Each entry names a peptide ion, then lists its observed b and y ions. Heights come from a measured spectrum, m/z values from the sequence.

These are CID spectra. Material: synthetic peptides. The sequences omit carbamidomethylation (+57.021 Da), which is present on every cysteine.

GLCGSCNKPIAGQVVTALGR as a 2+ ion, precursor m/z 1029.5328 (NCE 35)
345.224 1 y3
416.262 2 y4
475.197 1 b5
517.309 8 y5
616.378 7 y6
635.228 1 b6
655.401 1 y13++
672.313 1 b13++
715.446 6 y7
749.271 3 b7
792.438 3 y15++
835.954 3 y16++
843.505 4 y8
864.465 7 y17++
877.365 8 b8
900.526 17 y9
942.477 2 b19++
944.480 16 y18++
971.563 18 y10
974.418 3 b9
1001.022 3 y19++
1084.647 2 y11
1087.502 6 b10
1158.539 4 b11
1181.700 100 y12
1215.561 1 b12
1309.795 8 y13
1343.620 3 b13
1423.838 4 y14
1442.688 3 b14
1541.756 4 b15
1583.869 2 y15
1642.804 1 b16
1713.841 1 b17
1826.925 2 b18
1883.947 2 b19

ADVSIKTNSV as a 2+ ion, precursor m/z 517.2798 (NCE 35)
187.071 14 b2
205.118 7 y2
286.140 26 b3
319.161 2 y3
358.203 11 b7++
373.172 18 b4
374.714 1 y7++
415.224 15 b8++
420.209 7 y4
424.248 47 y8++
458.740 36 b9++
481.761 16 y9++
486.256 33 b5
548.304 74 y5
614.351 3 b6
661.388 41 y6
715.398 5 b7
748.420 100 y7
829.441 14 b8
847.488 22 y8
916.473 14 b9

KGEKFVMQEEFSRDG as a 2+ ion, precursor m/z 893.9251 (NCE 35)
315.166 7 b3
347.167 4 y3
410.723 3 b7++
434.199 10 y4
443.261 23 b4
474.752 2 b8++
539.273 1 b9++
581.268 27 y5
590.330 6 b5
672.798 10 y11++
677.329 1 b11++
689.398 18 b6
710.310 31 y6
736.846 21 y12++
798.896 32 b13++
801.367 18 y13++
820.439 26 b7
829.878 36 y14++
839.353 29 y7
856.409 100 b14++

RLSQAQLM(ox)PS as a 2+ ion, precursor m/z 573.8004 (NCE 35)
203.103 40 y2
350.138 9 y3
399.235 3 b7++
463.222 6 y4
472.753 25 b8++
485.283 3 b4
521.279 4 b9++
556.320 11 b5
591.281 2 y5
662.318 2 y6
684.379 6 b6
797.463 17 b7
877.408 1 y8
944.498 100 b8

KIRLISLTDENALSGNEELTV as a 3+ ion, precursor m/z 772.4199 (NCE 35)
219.134 1 y2
412.789 2 b7++
463.313 1 b8++
520.827 3 b9++
585.348 3 b10++
624.456 2 b5
642.370 5 b11++
677.888 15 b12++
704.346 2 y6
734.430 36 b13++
761.368 20 y7
777.946 4 b14++
806.457 1 b15++
848.400 5 y8
863.478 3 b16++
928.000 8 b17++
961.484 2 y9
992.521 30 b18++
1040.646 4 b9
1049.063 100 b19++
1099.587 33 b20++

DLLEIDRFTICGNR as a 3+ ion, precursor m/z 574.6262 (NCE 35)
229.118 16 b2
253.611 3 y4++
310.153 4 y5++
342.202 12 b3
346.183 10 y3
360.677 3 y6++
428.232 2 b7++
434.211 2 y7++
471.245 13 b4
501.766 3 b8++
506.214 30 y4
512.261 8 y8++
552.290 15 b9++
569.775 3 y9++
584.329 4 b5
608.832 11 b10++
619.298 15 y5
626.317 30 y10++
688.848 10 b11++
690.838 82 y11++
717.358 1 b12++
720.346 5 y6
747.380 100 y12++
855.457 3 b7
867.414 2 y7
1002.525 2 b8
1103.573 4 b9
1216.657 2 b10

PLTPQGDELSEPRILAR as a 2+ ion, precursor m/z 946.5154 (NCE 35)
312.192 3 b3
359.240 2 y3
409.245 2 b4
472.324 7 y4
527.822 4 y9++
537.303 2 b5
592.343 30 y10++
594.325 1 b6
628.425 2 y5
649.857 2 y11++
678.367 7 y12++
709.352 33 b7
710.857 12 b13++
725.478 100 y6
742.397 2 y13++
767.399 2 b14++
790.923 67 y14++
823.941 4 b15++
838.394 12 b8
841.447 26 y15++
854.521 5 y7
859.460 3 b16++
897.989 17 y16++
951.478 3 b9
1038.510 4 b10
1054.637 20 y9
1167.553 25 b11
1183.679 63 y10
1264.606 3 b12
1298.706 2 y11
1355.728 2 y12
1420.707 6 b13
1533.791 1 b14
1580.839 4 y14
1646.875 3 b15
1717.912 15 b16

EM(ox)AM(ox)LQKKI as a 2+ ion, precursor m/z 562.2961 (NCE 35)
277.085 12 b2
424.257 38 y7++
432.701 12 b7++
495.158 25 b4
496.749 88 b8++
497.775 100 y8++
847.507 12 y7
864.395 25 b7

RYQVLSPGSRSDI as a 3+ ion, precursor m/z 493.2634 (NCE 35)
274.153 2 b4++
330.695 20 b5++
366.188 100 y7++
374.211 43 b6++
409.704 47 y8++
448.230 5 b3
451.248 2 b8++
466.246 4 y9++
547.299 19 b4
572.815 3 b10++
577.294 2 y5
616.331 2 b11++
634.315 10 y6
660.383 23 b5
661.341 9 y12++
673.844 13 b12++
731.368 37 y7
747.415 43 b6
818.400 17 y8

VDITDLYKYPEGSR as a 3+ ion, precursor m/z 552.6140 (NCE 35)
215.103 9 b2
273.138 13 y5++
319.172 4 y3
328.187 3 b3
354.669 4 y6++
418.717 6 y7++
429.234 3 b4
448.215 4 y4
474.755 1 b8++
500.248 9 y8++
544.261 3 b5
545.268 23 y5
604.814 1 b10++
614.304 24 y10++
657.345 4 b6
664.828 51 y11++
669.335 1 b11++
708.331 6 y6
721.370 100 y12++
778.883 37 y13++
820.409 4 b7
948.504 4 b8
1111.567 5 b9
1112.573 3 y9

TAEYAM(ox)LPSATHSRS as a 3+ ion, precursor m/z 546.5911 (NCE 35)
173.092 11 b2
243.625 1 y4++
302.135 12 b3
329.667 2 y6++
349.183 2 y3
373.183 1 y7++
421.709 28 y8++
465.198 8 b4
478.251 13 y9++
486.242 3 y4
536.235 4 b5
551.769 3 y10++
587.290 39 y5
658.327 2 y6
668.819 59 y12++
683.271 2 b6
688.811 1 b13++
733.341 100 y13++
745.359 2 y7
766.862 2 b14++
768.859 12 y14++
796.355 3 b7
842.411 12 y8
955.496 1 y9

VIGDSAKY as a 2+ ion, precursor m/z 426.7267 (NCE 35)
182.081 4 y1
213.160 26 b2
270.181 1 b3
377.193 2 y7++
385.208 2 b4
468.245 4 y4
543.277 1 b6
583.272 2 y5
640.294 100 y6
671.372 6 b7
753.378 4 y7

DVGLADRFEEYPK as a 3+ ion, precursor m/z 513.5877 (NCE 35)
215.103 7 b2
272.124 2 b3
385.208 2 b4
542.259 3 y8++
577.777 11 y9++
634.320 3 y10++
662.830 100 y11++
665.314 1 y5

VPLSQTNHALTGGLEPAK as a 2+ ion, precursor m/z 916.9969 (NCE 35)
310.213 1 b3
315.203 29 y3
397.245 2 b4
444.245 4 y4
525.303 3 b5
557.329 5 y5
614.351 7 y6
626.351 4 b6
638.836 7 b13++
654.849 3 y13++
671.372 18 y7
695.378 2 b14++
718.878 4 y14++
740.394 7 b7
759.899 4 b15++
762.394 30 y15++
772.420 32 y8
808.426 6 b16++
818.936 27 y16++
843.944 7 b17++
867.463 61 y17++
877.453 20 b8
885.504 32 y9
948.490 16 b9
956.541 28 y10
1061.574 25 b10
1093.600 29 y11
1162.621 15 b11
1207.643 20 y12
1219.643 6 b12
1276.664 6 b13
1308.691 30 y13
1389.749 17 b14
1436.749 7 y14
1518.791 100 b15
1523.781 10 y15
1636.865 8 y16
1686.881 3 b17